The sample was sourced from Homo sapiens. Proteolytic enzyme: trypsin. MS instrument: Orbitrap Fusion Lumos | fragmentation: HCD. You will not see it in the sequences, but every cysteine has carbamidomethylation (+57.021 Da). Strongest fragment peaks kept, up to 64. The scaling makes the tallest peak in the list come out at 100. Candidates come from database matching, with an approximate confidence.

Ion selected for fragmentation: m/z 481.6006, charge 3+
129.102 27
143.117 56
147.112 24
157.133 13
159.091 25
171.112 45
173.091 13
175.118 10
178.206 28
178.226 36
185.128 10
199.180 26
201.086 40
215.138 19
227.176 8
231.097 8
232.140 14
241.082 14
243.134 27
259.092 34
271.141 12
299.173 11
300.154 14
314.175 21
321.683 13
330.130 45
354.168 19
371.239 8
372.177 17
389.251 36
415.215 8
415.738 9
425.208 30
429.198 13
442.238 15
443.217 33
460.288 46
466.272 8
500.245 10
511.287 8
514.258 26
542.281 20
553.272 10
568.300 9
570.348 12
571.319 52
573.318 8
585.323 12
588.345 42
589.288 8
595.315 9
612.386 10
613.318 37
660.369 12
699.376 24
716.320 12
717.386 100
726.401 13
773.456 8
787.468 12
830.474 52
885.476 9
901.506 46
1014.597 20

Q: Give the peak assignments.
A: y1-H2O (129.102) | a2 (143.117) | y1 (147.112) | int(LA-CO) (157.133) | b2 (171.112) | int(AE-CO) (173.091) | int(LA) (185.128) | int(AE) (201.086) | int(EL-CO) (215.138) | int(EE-CO) (231.097) | int(EE-H2O) (241.082) | int(EL) (243.134) | int(EE) (259.092) | b3 (300.154) | int(AEE) (330.130) | int(EEL-H2O) (354.168) | y2-H2O (371.239) | int(EEL) (372.177) | y2 (389.251) | y6++ (415.738) | b4 (429.198) | int(QAK[GG]) (442.238) | y3 (460.288) | b5 (542.281) | y4-NH3 (571.319) | a6 (585.323) | y4 (588.345) | b6-H2O (595.315) | b6 (613.318) | y5-H2O (699.376) | y5 (717.386) | b7 (726.401) | y6 (830.474) | y7 (901.506) | y8 (1014.597)

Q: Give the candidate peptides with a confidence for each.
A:
#1 VAEELALEQAK[GG]K (confident)

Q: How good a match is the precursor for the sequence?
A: Calculated m/z: 481.5998; error: +1.6 ppm.

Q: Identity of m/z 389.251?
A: It is y2 at m/z 389.251: the last 2 residues (KK), charge 1+.

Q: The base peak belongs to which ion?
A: m/z 717.386 is labelled y5, which refers to the last 5 residues (EQAKK), charge 1+.